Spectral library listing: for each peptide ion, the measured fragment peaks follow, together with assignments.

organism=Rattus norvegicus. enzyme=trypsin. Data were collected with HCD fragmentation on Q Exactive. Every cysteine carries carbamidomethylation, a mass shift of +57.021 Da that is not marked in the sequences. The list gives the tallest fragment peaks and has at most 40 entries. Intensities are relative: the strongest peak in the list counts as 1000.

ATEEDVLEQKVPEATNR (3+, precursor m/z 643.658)
145.097 167 [a2]
147.113 127
155.081 152 [b2-H2O]
173.093 138 [b2]
175.119 115 [y1]
187.108 227
199.181 102
207.113 444
213.087 59
215.103 103
215.138 59
227.176 60
231.098 72
235.108 598
239.150 59
240.135 108
257.161 58
284.124 126 [b3-H2O]
287.099 119
330.129 67
348.192 319
461.243 94 [y4]
478.766 95
590.286 59 [y5]
668.328 58
687.341 1000 [y6]
725.358 329
786.409 189 [y7]
826.404 809
870.438 64 [y15-NH3^2]
887.484 63
914.513 99 [y8]
939.489 607
956.523 145
957.513 60
1042.553 84 [y9]
1052.572 240
1053.557 72
1071.537 61
1171.599 63 [y10]
Est. probability: 99%

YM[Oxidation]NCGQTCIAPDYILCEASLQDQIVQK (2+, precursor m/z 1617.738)
257.161 75 [y2-H2O]
258.144 99 [y2-NH3]
275.171 92 [y2]
311.106 68 [b2]
374.240 212 [y3]
460.160 69 [int(NCGQ)]
487.324 95 [y4]
585.180 101 [b4]
615.382 162 [y5]
730.408 212 [y6]
770.260 150 [b6]
841.441 69 [y7-NH3]
854.280 70 [b7-NH3]
858.467 291 [y7]
871.302 110 [b7]
962.429 80
971.553 159 [y8]
1058.583 325 [y9]
1116.419 74
1127.394 102 [b9-NH3]
1129.623 234 [y10]
1144.411 141 [b9]
1151.458 95 [b10-CH4SO]
1197.440 112 [b10-H2O]
1198.437 165 [b10-NH3]
1215.455 237 [b10]
1258.666 148 [y11]
1405.631 69
1418.692 316 [y12]
1531.778 404 [y13]
1533.746 94
1644.857 121 [y14]
1646.794 77
1807.937 130 [y15]
2002.979 80 [y17-NH3]
2019.983 1000
2091.018 471
2204.148 76 [y19]
2364.129 87
2465.176 80
Est. probability: 99%

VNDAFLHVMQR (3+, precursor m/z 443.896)
147.113 323
157.134 196
158.092 123 [y1-NH3]
169.097 201
173.129 163
175.119 520 [y1]
185.129 183
197.093 152 [b2-NH3]
199.181 375
201.124 137
207.113 120
227.176 167
230.077 425
233.165 148
251.150 124
260.197 177
274.118 129
300.800 209
301.113 504 [int(NDA)]
334.140 148 [int(DAF)]
335.676 194 [y5^2]
434.217 411 [y3]
473.286 189
533.286 631 [y4]
538.282 128
569.260 112
586.368 254
627.401 231
651.367 136
659.391 306
660.384 105
670.344 1000 [y5]
703.404 219
712.483 121
738.399 181
740.481 153
774.430 145
783.423 485 [y6]
930.496 186 [y7]
1001.535 112 [y8]
Est. probability: 99%

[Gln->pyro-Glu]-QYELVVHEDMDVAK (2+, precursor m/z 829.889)
147.113 410 [y1]
175.087 144
175.119 113
185.164 106
199.181 134
200.140 118 [y2-H2O]
218.150 511 [y2]
237.134 82 [int(VH)]
247.108 178 [a2]
275.103 290 [b2]
317.219 289 [y3]
376.149 73 [a3]
404.145 1000 [b3]
432.242 85 [y4]
472.710 122 [y8^2]
489.235 318 [a4]
517.229 829 [b4]
563.288 200 [y5]
616.297 339 [b5]
628.204 191
674.322 73
678.314 173 [y6]
727.271 306
743.340 272
798.312 100
807.351 281 [y7]
826.337 206
852.434 106 [b7]
862.462 166
897.383 102
944.412 829 [y8]
969.513 196
981.464 82 [b8]
1043.481 680 [y9]
1096.496 145 [b9]
1142.551 190 [y10]
1342.559 527 [b11]
1344.548 127
1441.627 183 [b12]
1512.655 124 [b13]
Est. probability: 99%